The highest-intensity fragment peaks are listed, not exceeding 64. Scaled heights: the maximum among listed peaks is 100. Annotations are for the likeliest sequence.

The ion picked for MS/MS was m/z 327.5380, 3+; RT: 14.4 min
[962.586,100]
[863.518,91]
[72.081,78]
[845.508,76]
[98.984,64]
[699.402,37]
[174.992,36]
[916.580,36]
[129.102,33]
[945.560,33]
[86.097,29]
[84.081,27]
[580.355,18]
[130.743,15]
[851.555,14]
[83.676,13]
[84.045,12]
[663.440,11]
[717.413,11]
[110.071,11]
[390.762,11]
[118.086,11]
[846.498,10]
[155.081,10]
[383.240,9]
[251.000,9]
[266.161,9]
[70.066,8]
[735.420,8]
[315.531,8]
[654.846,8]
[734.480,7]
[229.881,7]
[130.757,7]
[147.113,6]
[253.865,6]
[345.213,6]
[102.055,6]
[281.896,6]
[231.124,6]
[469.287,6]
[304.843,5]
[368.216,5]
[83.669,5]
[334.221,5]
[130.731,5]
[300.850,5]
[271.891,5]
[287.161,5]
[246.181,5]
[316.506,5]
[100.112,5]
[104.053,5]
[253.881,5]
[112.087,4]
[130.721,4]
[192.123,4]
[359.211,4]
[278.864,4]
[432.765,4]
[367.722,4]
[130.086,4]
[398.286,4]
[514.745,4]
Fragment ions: y1 +V 118.086, y2 +K 246.181, y3 +H 383.240, y3²⁺ 192.123, y5²⁺ +RK 334.221, y6²⁺ +L 390.762, y7 +A 851.555, b6 735.420, b6²⁺ 368.216, b7 +K 863.518, b5-H2O 580.355, b6-H2O 717.413, b6-H2O²⁺ 359.211, b7-H2O 845.508, b7-NH3 846.498, a1 102.055, int(KH) 266.161, int(LRK) 398.286, Imm-V 72.081, Imm-E-H2O 84.045, Imm-K-NH3 84.081, Imm-L/I 86.097, Imm-H 110.071, Imm-R-NH3 112.087
Ranked matches: {"EALRKHKV": "99%"}
Modifications: none | Molecular formula: C43H77N15O11 | Calculated monoisotopic mass: 979.5927 Da | Neutral mass: 979.592 Da

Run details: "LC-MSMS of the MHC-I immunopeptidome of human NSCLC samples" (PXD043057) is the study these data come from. The biological source of the sample is Homo sapiens. Experimental condition: material: lung tumor tissue; clinical group: non-small cell lung carcinoma; extract: MHC class I immunoprecipitation (W6/32), eluted peptides. Note that the peptides were measured with no protease digestion. These spectra were measured on orbitrap.